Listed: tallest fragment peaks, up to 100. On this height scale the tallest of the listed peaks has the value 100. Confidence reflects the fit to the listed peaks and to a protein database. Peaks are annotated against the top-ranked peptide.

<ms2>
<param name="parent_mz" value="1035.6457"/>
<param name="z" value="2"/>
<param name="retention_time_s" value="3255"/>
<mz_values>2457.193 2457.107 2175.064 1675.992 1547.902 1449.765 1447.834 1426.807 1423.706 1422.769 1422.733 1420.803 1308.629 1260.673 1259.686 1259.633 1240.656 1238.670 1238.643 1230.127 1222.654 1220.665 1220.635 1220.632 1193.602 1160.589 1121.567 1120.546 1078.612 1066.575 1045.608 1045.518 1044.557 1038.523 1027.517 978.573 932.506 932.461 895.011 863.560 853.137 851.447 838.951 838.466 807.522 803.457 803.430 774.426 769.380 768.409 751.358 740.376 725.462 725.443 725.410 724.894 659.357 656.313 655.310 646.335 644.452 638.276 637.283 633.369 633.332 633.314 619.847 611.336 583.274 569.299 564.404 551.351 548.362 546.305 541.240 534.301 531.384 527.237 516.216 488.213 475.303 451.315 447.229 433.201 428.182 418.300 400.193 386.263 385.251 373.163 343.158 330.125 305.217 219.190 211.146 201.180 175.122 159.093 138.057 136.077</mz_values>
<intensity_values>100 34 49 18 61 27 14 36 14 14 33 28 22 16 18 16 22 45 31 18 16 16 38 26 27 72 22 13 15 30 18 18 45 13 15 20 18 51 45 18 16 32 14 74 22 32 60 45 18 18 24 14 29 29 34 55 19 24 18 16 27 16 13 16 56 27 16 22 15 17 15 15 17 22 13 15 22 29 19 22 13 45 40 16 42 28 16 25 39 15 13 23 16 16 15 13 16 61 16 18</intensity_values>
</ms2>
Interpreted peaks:
| m/z | ion |
|---|---|
| 451.315 | y1 |
| 564.404 | y2 |
| 863.560 | y5 |
| 978.573 | y6 |
| 1426.807 | y10 |
| 418.300 | b1 |
| 531.384 | b2 |
| 644.452 | b3 |
| 807.522 | b4 |
| 136.077 | immonium Y |
Peptide matches:
1) (itraq8)-IIIYSVVDGELLK(itraq8) (confidence 0.90)
Molecular formula: C83[13C]14H164N20[15N]2O26
Calculated monoisotopic mass: 2069.2598 Da
Intensity explained: 10%
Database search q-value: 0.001
Residues whose order the peaks leave open: S5-V7, G9-L11

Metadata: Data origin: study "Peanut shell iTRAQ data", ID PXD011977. Sample origin: Arachis hypogaea. Conditions of this sample: run type: fraction series; material: shell; extract: high-pH reversed-phase peptide fraction; itraq channels: mixed treatment conditions. The digest was prepared with trypsin. Spectra were acquired on TripleTOF 5600.